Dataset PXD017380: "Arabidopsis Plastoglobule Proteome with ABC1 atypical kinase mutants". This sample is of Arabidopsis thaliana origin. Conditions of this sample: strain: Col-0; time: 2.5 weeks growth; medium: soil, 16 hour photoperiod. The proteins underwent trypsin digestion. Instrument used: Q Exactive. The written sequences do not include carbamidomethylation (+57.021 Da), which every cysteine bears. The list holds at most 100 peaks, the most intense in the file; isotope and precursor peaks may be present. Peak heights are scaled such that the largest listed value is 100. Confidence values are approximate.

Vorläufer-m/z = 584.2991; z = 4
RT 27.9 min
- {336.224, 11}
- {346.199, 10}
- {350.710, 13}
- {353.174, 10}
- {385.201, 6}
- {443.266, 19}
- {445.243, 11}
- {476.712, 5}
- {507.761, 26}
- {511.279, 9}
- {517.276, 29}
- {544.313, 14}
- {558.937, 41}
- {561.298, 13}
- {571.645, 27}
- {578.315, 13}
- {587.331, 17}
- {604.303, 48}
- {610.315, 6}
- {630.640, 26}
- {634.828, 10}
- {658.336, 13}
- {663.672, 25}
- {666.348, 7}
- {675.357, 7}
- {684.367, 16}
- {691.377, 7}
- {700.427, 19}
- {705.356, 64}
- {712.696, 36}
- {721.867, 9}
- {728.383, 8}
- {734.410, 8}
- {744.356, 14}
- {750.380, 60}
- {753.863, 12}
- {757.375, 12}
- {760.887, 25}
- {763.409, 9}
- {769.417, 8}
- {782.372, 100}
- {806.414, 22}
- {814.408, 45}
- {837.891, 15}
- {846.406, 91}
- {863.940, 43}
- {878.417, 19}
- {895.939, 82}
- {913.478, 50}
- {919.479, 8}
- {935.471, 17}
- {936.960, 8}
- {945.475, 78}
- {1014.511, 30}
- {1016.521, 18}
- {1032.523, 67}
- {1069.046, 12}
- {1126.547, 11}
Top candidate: TPFVVVQGHRPM(+15.99)YTTSNEVR
Posterior probability: 99%
Precursor error: +3.7 ppm
Cleavages seen: 11 of 19
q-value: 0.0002
Measured neutral mass: 2333.167 Da
Residues the ladder does not order: T1-P2, H9-Y13, N17-R20
Assignments: 517.276 -> y4, 604.303 -> y5, 705.356 -> y6, 353.174 -> y6++, 806.414 -> y7, 753.863 -> y12++, 782.372 -> y13++, 846.406 -> y14++, 895.939 -> y15++, 945.475 -> y16++, 630.640 -> y16+++, 663.672 -> y17+++, 712.696 -> y18+++, 445.243 -> b4, 544.313 -> b5, 721.867 -> y12-CH4SO++, 814.408 -> y14-CH4SO++, 837.891 -> y14-NH3++, 863.940 -> y15-CH4SO++, 913.478 -> y16-CH4SO++, 936.960 -> y16-NH3++, 443.266 -> internal PFVV